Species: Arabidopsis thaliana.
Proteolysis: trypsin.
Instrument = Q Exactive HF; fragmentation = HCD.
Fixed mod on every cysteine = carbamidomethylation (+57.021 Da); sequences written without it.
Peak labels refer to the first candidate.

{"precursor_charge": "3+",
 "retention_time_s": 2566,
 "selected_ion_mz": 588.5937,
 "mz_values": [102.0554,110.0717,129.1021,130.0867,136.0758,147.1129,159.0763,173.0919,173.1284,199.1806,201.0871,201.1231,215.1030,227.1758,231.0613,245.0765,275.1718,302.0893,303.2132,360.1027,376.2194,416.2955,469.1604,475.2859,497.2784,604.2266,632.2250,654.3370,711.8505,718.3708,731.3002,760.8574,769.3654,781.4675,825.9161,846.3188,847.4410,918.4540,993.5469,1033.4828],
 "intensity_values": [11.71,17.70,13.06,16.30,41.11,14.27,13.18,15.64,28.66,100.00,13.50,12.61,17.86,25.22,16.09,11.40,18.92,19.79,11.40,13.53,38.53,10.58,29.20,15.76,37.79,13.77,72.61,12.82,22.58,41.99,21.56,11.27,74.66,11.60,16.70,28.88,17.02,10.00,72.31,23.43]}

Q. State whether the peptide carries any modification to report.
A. No, none.

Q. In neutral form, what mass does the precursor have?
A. It is 1762.759 Da, since (m/z − 1.00728) × 3 gives that value.

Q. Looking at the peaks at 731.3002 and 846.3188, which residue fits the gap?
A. The two peaks differ by 115.0186; this matches aspartate (D), residue mass 115.0269.

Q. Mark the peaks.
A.
- 147.1129: y1
- 275.1718: y3
- 376.2194: y4
- 475.2859: y5
- 718.3708: y7
- 918.4540: y9
- 1033.4828: y10
- 469.1604: b4
- 632.2250: b5
- 731.3002: b6
- 846.3188: b7
- 129.1021: y1-H2O
- 130.0867: y1-NH3
- 201.1231: y2-NH3
- 604.2266: a5
- 102.0554: Imm-E
- 110.0717: Imm-H
- 136.0758: Imm-Y

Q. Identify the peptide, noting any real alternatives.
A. HNCGYVDAEDQVTGAK, 99%